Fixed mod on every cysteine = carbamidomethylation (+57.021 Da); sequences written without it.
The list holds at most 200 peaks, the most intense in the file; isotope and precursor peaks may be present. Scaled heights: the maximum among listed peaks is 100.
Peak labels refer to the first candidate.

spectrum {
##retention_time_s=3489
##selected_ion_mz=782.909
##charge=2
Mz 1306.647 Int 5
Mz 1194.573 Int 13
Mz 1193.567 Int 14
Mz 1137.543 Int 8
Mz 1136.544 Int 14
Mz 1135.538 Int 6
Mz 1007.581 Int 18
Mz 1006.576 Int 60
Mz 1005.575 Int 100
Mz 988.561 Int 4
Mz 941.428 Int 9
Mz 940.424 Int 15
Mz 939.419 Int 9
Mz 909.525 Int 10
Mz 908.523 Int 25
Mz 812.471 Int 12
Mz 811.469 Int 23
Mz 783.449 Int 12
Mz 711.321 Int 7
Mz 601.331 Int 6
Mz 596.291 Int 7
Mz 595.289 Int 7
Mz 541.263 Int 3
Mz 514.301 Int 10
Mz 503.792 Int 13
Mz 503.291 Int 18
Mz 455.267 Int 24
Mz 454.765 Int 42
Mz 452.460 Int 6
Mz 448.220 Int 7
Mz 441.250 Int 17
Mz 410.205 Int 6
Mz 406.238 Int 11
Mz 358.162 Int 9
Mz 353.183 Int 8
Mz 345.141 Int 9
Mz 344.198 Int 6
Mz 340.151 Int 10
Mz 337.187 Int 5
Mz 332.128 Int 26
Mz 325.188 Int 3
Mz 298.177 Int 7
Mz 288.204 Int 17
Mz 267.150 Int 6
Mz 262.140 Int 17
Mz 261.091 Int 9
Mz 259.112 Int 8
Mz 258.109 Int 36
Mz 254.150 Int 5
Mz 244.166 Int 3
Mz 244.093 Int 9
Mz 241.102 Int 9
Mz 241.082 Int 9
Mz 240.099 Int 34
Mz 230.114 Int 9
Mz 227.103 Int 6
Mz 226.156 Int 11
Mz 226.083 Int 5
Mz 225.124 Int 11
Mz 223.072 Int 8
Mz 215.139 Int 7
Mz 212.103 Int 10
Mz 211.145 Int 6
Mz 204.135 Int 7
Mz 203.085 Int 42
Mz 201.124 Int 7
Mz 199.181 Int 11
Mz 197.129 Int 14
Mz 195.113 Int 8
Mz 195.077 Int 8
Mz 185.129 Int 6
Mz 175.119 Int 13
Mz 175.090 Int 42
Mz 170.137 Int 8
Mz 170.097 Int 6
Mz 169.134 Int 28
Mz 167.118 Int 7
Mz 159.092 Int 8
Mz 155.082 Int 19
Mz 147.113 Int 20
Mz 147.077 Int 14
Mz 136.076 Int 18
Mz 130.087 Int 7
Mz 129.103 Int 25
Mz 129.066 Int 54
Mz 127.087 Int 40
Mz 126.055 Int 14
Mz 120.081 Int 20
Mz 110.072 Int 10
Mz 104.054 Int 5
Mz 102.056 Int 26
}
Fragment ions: y9 (1005.575); y9 iso1 (1006.576); b2 (203.085); y8++ (454.765); a2 (175.090); b3 (332.128); imm(E) (102.056); y8 (908.523); y8++ iso1 (455.267); y7 (811.469); y9 iso2 (1007.581); y9++ (503.291); y2 (288.204); y9++ iso1 (503.792); y1 (175.119); y7 iso1 (812.471); y7++ (406.238); y4 (514.301); y8 iso1 (909.525); int. ELD-H2O (340.151); int. ELD (358.162); int. PLS (298.177); y5 (601.331); imm(M) (104.054)
First choice: AMELDPPPLSPELR
Assignment confidence: 0.99
Modified residues: none; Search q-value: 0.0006
Looks chimeric with: EQLGPVTQDFWDK/2 at m/z 781.88, with y1 (147.113); b2 (258.109); y2 (262.140); y3 (448.220); y4 (595.289); y7 (939.419); y9 (1135.538)

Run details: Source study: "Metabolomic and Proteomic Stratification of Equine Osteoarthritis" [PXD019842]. The sample analysed here came from Equus caballus. Experimental condition: material: synovial fluid; extract: ProteoMiner depleted. Cleaved with trypsin. The mass spectrometer was Q Exactive.